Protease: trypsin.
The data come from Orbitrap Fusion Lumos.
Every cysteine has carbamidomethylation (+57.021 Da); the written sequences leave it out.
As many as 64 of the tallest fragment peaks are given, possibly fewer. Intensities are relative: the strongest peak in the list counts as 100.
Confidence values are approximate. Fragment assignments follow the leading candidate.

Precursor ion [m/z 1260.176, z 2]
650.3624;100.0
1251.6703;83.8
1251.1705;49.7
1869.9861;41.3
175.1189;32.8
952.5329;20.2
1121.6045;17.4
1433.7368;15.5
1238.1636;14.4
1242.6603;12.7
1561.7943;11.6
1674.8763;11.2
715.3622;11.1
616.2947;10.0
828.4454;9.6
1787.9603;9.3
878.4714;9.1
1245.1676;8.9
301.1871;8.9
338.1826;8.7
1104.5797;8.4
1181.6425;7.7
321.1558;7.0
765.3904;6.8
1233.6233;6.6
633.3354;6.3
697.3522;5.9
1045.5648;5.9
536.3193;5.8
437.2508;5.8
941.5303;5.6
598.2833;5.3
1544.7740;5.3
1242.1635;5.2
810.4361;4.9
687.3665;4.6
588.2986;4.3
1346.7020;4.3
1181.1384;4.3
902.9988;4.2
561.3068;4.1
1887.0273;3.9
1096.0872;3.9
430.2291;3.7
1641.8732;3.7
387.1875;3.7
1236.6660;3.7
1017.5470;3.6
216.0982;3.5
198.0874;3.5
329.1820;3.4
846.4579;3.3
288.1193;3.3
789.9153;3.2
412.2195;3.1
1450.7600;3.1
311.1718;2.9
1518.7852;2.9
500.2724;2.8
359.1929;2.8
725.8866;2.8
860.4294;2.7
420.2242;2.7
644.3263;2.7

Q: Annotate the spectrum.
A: 650.3624 y5, 1251.6703 prec-NH3 2+, 1251.1705 prec-H2O 2+, 1869.9861 b18, 175.1189 y1, 952.5329 y16 2+, 1121.6045 y9, 1433.7368 y12-NH3, 1561.7943 y13-NH3, 1674.8763 y14-NH3, 715.3622 b8, 616.2947 b7, 828.4454 b9, 1787.9603 y15-NH3, 878.4714 y7, 301.1871 a4, 338.1826 y2, 1104.5797 y9-NH3, 1181.6425 y21 2+ isotope, 321.1558 y2-NH3, 765.3904 y6, 1233.6233 y10-NH3, 633.3354 y5-NH3, 697.3522 b8-H2O, 1045.5648 y18 2+, 536.3193 y4, 437.2508 y3, 941.5303 b10, 598.2833 b7-H2O, 810.4361 b9-H2O, 687.3665 a8, 588.2986 a7, 1346.7020 y11-NH3, 1181.1384 y21 2+, 902.9988 y15 2+, 1887.0273 y16-NH3, 1096.0872 y19 2+, 430.2291 b5, 1641.8732 b16, 387.1875 internal TGEV, 1017.5470 y8-NH3, 216.0982 b3, 198.0874 b3-H2O, 329.1820 b4, 846.4579 y14 2+, 288.1193 internal TGE, 789.9153 y13 2+, 412.2195 b5-H2O, 1450.7600 y12, 311.1718 b4-H2O, 359.1929 internal SGIT, 725.8866 y12 2+, 420.2242 y3-NH3

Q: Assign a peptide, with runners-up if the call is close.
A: {"ASGITGEVLLQSLESRLDNVVYR": "near certain, 99%"}

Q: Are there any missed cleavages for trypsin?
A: The count is 1, after R16.

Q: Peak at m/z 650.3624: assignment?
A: At m/z 650.3624: y5, corresponding to the last 5 residues (NVVYR), charge 1+.

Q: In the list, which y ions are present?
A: y1, y2, y3, y4, y5, y6, y7, y9, y12, y13, y14, y15, y16, y18, y19 and y21.

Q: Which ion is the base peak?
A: Peak m/z 650.3624 -> y5: the last 5 residues (NVVYR), charge 1+.